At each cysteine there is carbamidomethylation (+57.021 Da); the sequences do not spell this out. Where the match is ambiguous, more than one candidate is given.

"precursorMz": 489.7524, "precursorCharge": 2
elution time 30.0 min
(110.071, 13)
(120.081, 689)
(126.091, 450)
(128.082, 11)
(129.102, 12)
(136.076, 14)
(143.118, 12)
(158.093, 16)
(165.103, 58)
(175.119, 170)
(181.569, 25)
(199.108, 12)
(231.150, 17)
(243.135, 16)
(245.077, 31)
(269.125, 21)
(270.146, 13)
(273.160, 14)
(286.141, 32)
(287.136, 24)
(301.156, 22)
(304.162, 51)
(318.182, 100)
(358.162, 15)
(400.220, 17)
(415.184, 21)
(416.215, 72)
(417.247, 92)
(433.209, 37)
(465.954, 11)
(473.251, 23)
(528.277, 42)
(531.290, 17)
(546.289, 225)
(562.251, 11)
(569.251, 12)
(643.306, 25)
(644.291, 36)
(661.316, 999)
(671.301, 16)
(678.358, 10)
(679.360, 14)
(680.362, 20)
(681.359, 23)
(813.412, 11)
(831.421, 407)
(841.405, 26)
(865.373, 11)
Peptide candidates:
* FK[Acetyl]DELER - very strong
Chemical formula: C43H67N11O15
Theoretical neutral mass: 977.4818 Da
Precursor mass error: +8.6 ppm
Share of listed intensity explained: 90%
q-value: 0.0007
Source protein: Eukaryotic translation initiation factor 2 subunit gamma (GCD11, P32481)
Observed mass: 977.490 Da
Identified fragments:
| m/z | ion |
|---|---|
| 120.081 | Imm-F |
| 126.091 | Imm-K(ac)-NH3 |
| 143.118 | Imm-K(ac) |
| 158.093 | y1-NH3 |
| 175.119 | y1 |
| 243.135 | internal EL |
| 245.077 | internal DE |
| 286.141 | internal K[Acetyl]D |
| 287.136 | y2-NH3 |
| 301.156 | b2-NH3 |
| 304.162 | y2 |
| 318.182 | b2 |
| 358.162 | internal DEL |
| 400.220 | y3-NH3 |
| 415.184 | internal K[Acetyl]DE |
| 416.215 | y6^2+ |
| 417.247 | y3 |
| 433.209 | b3 |
| 528.277 | y4-H2O |
| 546.289 | y4 |
| 562.251 | b4 |
| 643.306 | y5-H2O |
| 644.291 | y5-NH3 |
| 661.316 | y5 |
| 813.412 | y6-H2O |
| 831.421 | y6 |

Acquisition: Origin (species): Saccharomyces cerevisiae. Recorded for this sample: material: cells; medium: medium lacking leucine and uracil. Proteins were subjected to digestion with trypsin. Which instrument and fragmentation? Orbitrap Eclipse and HCD.